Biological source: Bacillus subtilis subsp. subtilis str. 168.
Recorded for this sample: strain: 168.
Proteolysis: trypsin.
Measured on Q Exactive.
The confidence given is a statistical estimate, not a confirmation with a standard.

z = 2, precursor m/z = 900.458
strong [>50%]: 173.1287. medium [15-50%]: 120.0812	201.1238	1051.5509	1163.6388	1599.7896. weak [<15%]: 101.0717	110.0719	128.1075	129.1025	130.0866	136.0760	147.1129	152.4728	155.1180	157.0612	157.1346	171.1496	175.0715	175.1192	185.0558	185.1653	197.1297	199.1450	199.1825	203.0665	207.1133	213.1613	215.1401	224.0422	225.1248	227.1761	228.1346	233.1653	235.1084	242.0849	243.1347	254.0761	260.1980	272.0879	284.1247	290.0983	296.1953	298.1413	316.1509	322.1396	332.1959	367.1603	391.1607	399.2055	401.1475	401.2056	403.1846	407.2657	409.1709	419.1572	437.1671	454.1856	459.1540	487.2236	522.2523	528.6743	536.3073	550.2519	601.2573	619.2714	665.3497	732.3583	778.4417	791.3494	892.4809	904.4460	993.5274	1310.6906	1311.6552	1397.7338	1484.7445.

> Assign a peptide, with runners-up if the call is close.
1) TVN(+0.98)SSFIGTNLEEFLK: confident

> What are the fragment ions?
- a(2), 173.1287
- b(2), 201.1238
- y(10), 1163.6388
- y(14), 1599.7896
- Imm-F, 120.0812
- y(1)-18, 129.1025
- internal-N(+0.98)SS-18, 272.0879
- y(12), 1397.7338
- y(1), 147.1129
- y(3), 407.2657
- internal-SS, 175.0715
- y(8), 993.5274
- y(4), 536.3073
- y(2), 260.1980
- y(1)-17, 130.0866
- y(11), 1310.6906
- internal-SF, 235.1084
- internal-N(+0.98)SS, 290.0983
- internal-N(+0.98)SSF, 437.1671
- internal-N(+0.98)S, 203.0665
- y(7), 892.4809
- internal-LE-28, 215.1401
- y(5), 665.3497
- internal-SF-28, 207.1133
- internal-SS-18, 157.0612
- b(6)-18, 619.2714
- internal-N(+0.98)S-18, 185.0558
- y(6), 778.4417
- b(3), 316.1509
- internal-NL, 228.1346
- y(13), 1484.7445
- b(7)-18, 732.3583
- b(4), 403.1846
- b(3)-18, 298.1413
- internal-SSF, 322.1396
- internal-LE, 243.1347
- internal-LE-18, 225.1248